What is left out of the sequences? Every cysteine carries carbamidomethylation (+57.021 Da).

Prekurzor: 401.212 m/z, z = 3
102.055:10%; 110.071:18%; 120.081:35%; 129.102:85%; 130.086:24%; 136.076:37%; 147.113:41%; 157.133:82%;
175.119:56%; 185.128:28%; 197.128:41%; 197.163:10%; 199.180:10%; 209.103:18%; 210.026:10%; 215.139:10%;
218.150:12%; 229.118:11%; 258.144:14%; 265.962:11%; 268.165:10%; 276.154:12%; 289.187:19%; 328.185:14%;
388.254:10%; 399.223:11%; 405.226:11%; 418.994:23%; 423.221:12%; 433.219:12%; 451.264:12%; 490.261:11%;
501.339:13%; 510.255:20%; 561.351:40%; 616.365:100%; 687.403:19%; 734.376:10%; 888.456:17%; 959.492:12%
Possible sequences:
1. ELAHQLSFEK | 0.99
Mods: none; Matched intensity: 35%; Cleavages seen: 6 of 9; Precursor neutral mass: 1200.614 Da
Peak assignments: 129.102 y1-18; 147.113 y1; 120.081 immonium F; 130.086 y1-17; 510.255 y4; 110.071 immonium H; 888.456 y7; 258.144 y2-18; 433.219 b4-18; 276.154 y2; 959.492 y8; 423.221 y3; 102.055 a1; 215.139 a2; 734.376 y6-17

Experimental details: The digest was prepared with trypsin. The peak lists were processed by MaxQuant, which moves fragments of known charge to their 1+ m/z.